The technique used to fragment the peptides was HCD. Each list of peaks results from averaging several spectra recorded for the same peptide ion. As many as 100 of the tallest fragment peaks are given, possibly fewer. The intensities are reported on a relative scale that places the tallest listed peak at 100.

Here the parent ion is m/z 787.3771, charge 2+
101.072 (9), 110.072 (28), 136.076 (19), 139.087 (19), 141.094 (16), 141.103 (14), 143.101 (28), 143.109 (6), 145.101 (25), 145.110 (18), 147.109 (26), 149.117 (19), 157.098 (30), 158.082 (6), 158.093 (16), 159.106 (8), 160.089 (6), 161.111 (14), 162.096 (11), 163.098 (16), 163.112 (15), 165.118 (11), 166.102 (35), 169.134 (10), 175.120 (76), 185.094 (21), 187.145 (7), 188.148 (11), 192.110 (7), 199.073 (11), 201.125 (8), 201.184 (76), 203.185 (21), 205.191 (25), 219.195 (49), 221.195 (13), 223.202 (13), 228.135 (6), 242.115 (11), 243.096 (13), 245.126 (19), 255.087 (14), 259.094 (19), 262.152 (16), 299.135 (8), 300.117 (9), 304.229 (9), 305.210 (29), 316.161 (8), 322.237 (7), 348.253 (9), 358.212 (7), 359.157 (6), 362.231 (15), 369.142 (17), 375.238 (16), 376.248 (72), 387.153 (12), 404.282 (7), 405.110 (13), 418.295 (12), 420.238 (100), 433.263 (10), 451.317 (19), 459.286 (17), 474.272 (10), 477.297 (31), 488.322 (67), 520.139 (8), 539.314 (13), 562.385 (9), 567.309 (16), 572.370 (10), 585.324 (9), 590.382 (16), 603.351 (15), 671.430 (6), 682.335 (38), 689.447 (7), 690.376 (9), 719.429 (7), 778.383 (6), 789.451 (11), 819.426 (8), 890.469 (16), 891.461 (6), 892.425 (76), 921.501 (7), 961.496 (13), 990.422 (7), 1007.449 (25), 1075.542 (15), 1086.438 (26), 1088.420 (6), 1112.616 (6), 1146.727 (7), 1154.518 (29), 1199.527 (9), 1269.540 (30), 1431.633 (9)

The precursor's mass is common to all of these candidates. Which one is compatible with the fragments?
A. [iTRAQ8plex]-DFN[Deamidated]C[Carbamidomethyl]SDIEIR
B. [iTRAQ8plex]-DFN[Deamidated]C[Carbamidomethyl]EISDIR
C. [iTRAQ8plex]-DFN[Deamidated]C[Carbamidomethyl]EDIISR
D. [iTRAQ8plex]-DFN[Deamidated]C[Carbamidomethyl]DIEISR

C.

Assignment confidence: 0.99
Assignments:
* 420.238 = b1
* 175.120 = y1
* 892.425 = y7
* 488.322 = y4
* 682.335 = b3
* 305.210 = intact tag
* 1154.518 = y9
* 1086.438 = b6
* 1007.449 = y8
* 245.126 = y2-NH3
* 262.152 = y2
* 567.309 = b2
* 375.238 = y3
* 158.093 = y1-NH3
* 603.351 = y5
* 539.314 = a2
* 405.110 = int(N[Deamidated]C[Carbamidomethyl]E)
* 1199.527 = b7
* 520.139 = int(N[Deamidated]C[Carbamidomethyl]ED)
* 358.212 = y3-NH3
* 990.422 = y8-NH3
* 778.383 = precursor-H2O 2+